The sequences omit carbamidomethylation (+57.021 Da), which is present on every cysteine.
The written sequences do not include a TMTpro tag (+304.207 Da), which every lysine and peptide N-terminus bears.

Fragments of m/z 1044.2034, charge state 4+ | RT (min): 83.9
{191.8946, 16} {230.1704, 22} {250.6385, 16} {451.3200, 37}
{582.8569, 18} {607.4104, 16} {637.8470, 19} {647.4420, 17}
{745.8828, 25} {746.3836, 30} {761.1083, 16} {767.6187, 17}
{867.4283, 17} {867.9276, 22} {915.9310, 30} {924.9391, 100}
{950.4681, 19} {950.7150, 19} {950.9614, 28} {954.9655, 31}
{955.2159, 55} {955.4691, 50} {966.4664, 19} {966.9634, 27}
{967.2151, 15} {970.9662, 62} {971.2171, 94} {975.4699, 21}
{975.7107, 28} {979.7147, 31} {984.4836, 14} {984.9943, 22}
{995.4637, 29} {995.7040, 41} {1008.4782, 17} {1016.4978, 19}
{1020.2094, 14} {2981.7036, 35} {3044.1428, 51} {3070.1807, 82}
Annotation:
y1 +K: 451.3200
y3 +PV: 647.4420
y7(2+): 582.8569
b8(2+): 637.8470
b10(2+) +TD: 745.8828
b12(2+) +QD: 867.4283
b13(2+) +D: 924.9391
b13-H2O(2+): 915.9310
b10(2+) M+1: 746.3836
b12(2+) M+1: 867.9276
Suggested sequence: SVRDEVFHTDQDDPS(ph)S(ph)S(ph)DDEGM(ox)PYTRPVK
Match confidence: 65%
Close rivals: something else - 35%
Observed mass: 4172.784 Da

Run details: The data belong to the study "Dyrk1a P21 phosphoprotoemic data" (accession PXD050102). In terms of species, the sample is from Mus musculus. The sample: material: whole brain; time: postnatal day 21; extract: phosphopeptide immunoaffinity enrichment. Peptides were produced with trypsin as the protease. The measurements used Orbitrap Fusion as the mass spectrometer and HCD for fragmentation.